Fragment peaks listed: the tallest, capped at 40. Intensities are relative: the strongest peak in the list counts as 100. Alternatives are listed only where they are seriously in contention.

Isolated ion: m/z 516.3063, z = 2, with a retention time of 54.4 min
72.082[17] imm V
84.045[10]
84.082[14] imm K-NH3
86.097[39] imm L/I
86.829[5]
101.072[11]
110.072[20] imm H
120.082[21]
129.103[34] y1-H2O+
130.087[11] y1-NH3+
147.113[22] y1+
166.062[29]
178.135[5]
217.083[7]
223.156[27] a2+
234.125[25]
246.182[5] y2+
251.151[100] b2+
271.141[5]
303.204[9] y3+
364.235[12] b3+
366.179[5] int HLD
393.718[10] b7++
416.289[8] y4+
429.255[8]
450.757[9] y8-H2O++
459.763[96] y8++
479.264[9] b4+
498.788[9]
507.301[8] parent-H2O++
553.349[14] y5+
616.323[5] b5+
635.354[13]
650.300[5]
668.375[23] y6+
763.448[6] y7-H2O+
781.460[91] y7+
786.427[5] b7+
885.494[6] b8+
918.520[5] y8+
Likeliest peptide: LHLDHLGVK - 99%
Mass error: +5.5 ppm
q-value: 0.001
Order not shown by the fragments: none

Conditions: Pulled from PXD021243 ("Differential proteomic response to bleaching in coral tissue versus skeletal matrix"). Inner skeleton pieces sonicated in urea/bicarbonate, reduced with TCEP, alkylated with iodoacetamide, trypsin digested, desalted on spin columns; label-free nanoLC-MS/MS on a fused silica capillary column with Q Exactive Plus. Sample conditions: organism: Montipora capitata; material: skeletal matrix; treatment: non-bleached. Digestion of the proteins employed trypsin. The fragmentation method was HCD.